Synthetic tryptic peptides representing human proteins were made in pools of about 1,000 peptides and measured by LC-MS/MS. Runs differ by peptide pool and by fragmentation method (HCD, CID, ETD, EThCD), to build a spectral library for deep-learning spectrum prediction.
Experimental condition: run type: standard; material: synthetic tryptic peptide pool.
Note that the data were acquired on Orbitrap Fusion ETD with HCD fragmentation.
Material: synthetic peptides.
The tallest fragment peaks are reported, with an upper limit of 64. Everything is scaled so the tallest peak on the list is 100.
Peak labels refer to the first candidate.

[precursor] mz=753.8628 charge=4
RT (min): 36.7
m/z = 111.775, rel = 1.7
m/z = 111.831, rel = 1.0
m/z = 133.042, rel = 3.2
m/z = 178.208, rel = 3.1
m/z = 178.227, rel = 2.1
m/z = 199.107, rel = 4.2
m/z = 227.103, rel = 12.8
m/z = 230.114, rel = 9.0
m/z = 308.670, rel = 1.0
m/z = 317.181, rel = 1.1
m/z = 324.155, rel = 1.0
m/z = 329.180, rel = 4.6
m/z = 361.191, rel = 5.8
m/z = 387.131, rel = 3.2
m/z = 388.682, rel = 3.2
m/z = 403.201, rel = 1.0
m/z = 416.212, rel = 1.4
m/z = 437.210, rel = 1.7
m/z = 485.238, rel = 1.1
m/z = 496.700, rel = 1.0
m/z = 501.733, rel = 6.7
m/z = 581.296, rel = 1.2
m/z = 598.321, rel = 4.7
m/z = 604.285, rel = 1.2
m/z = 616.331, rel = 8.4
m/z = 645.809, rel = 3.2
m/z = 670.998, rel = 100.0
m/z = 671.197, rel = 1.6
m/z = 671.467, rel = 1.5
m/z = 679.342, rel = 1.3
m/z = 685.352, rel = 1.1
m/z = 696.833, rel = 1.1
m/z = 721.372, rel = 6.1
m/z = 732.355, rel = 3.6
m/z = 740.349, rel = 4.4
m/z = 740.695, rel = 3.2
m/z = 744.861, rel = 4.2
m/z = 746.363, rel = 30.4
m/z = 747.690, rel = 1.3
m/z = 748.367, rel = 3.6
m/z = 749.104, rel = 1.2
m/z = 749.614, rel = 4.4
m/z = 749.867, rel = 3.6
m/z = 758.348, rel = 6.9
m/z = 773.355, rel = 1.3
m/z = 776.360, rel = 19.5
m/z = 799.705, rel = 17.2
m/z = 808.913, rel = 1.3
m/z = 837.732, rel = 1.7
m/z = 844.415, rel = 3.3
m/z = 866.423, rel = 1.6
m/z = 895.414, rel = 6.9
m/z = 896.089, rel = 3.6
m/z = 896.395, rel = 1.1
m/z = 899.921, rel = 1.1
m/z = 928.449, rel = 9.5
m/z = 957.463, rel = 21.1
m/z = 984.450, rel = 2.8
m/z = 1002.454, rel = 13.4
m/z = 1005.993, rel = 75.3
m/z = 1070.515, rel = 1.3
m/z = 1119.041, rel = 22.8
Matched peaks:
y(6)	721.372
y(6)++	361.191
y(15)++	844.415
y(17)++ +PE	957.463
y(18)++ +P	1005.993
y(18)+++	670.998
y(19)++ +E	1070.515
y(20)++ +P	1119.041
y(20)+++	746.363
y(21)+++ +C(cam)	799.705
y(24)+++ +SSL	895.414
y(25)+++ +V	928.449
b(2) +TQ	230.114
b(3) +V	329.180
b(4) +S	416.212
b(6) +SL	616.331
b(7) +C(cam)	776.360
b(9) +PE	1002.454
b(5)-H2O	485.238
b(6)-H2O	598.321
b(7)-H2O	758.348
b(9)-H2O	984.450
a(7)	748.367
precursor-NH3++++	749.614
PE-CO internal	199.107
PE internal	227.103
PEP internal	324.155
C(cam)PE internal	387.131
imm C(cam)	133.042
precursor-NH3++++ M+1	749.867
Sequence: TQVSSLC(cam)PEPPEAGVSHLC(cam)LEPPNTHR - highly likely
Modifications: carbamidomethylation on C7 and carbamidomethylation on C19
Elemental formula: C127H202N38O43S2
Share of listed intensity explained: 86%
Measured neutral mass: 3011.422 Da
Order taken from the database: T1-Q2, S5-L6, P11-E12, A13-E21, P22-R27